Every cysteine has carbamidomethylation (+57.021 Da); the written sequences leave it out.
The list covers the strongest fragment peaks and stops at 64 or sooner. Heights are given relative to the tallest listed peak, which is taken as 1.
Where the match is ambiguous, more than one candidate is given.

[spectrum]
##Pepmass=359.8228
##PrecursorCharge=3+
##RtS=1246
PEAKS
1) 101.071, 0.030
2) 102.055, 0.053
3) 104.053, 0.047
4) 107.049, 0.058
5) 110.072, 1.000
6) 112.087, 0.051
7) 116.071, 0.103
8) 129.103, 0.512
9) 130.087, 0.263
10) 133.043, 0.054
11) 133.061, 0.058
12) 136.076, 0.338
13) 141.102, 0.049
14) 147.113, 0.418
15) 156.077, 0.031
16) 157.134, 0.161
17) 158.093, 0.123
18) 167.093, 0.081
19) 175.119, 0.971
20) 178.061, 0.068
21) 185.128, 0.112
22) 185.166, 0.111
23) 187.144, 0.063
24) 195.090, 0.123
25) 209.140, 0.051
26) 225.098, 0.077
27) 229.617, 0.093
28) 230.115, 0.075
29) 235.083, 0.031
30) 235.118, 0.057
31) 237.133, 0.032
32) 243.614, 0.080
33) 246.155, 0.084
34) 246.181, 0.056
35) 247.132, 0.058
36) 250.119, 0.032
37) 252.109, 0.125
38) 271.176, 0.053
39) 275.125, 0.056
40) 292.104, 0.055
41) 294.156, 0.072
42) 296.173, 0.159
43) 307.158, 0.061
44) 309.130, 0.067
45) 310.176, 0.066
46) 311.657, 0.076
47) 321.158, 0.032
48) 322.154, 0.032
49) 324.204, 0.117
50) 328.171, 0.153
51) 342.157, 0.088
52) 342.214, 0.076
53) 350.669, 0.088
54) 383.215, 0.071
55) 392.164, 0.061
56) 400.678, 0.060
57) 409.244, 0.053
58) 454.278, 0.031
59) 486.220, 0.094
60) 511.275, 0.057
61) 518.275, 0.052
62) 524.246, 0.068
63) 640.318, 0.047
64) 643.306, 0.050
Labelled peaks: {"y1 +R": 175.119, "y2 +A": 246.155, "y3 +H": 383.215, "y4 +Q": 511.275, "y5 +E": 640.318, "y6^2+ +C": 400.678, "y1-NH3": 158.093, "y5-H2O^2+": 311.657, "y6-NH3^2+": 392.164, "a2": 250.119, "imm(Q)": 101.071, "imm(E)": 102.055, "imm(H)": 110.072, "imm(R-NH3)": 112.087, "imm(C(cam))": 133.043, "imm(Y)": 136.076}
Peptide: NYCEQHAR (0.99)
PTMs: only the fixed ones
Formula: C43H64N16O15S
Monoisotopic mass: 1076.4458 Da
Precursor mass error: +0.7 ppm
Bond coverage: 6 of 7
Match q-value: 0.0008
Protein's organism: Gallus gallus
Neutral mass: 1076.447 Da
Stretches of unproven order: N1-Y2

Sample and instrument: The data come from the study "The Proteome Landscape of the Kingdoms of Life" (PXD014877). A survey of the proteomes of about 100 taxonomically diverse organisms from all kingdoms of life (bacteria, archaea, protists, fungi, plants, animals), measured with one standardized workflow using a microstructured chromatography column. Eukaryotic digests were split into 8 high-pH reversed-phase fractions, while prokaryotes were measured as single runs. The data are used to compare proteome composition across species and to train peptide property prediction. Sample conditions: organism: Gallus gallus; fraction: high-pH fraction 7. The proteins underwent trypsin digestion. Instrument used: Q Exactive. Fragmentation used: HCD.